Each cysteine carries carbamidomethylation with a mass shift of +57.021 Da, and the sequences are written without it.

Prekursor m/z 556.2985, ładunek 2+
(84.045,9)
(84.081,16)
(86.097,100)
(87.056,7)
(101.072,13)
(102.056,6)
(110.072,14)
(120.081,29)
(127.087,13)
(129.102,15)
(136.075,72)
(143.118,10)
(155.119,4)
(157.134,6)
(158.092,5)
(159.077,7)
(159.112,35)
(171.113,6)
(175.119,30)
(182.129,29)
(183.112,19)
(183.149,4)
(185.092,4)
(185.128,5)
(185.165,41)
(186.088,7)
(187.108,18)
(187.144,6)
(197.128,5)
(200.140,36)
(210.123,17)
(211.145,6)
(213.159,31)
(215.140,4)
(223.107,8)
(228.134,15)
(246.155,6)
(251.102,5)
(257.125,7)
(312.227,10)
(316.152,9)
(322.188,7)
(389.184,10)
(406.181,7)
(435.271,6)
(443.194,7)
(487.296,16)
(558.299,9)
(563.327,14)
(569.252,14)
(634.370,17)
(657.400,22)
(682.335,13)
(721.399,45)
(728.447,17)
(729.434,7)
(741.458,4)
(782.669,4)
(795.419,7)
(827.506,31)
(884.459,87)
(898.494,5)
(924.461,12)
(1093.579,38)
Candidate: QVYSAQLFR, high, 99%
Modified residues: none
Molecular formula: C51H78N14O14
Mass error: +0.2 ppm
Measured neutral mass: 1110.582 Da
Annotation: 175.119 [y1], 322.188 [y2], 435.271 [y3], 563.327 [y4], 634.370 [y5], 721.399 [y6], 884.459 [y7], 228.134 [b2], 158.092 [y1-NH3], 210.123 [b2-H2O], 101.072 [a1], 200.140 [a2], 159.077 [SA internal], 223.107 [YS-CO internal], 251.102 [YS internal], 84.045 [imm Q-NH3], 86.097 [imm L/I], 120.081 [imm F], 136.075 [imm Y]

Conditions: Sample source (organism): Pseudomonas aeruginosa BWHPSA046. The proteins underwent trypsin digestion. The experiment used Q Exactive Plus as its mass spectrometer. Note that fragments of known charge are reported as if singly charged.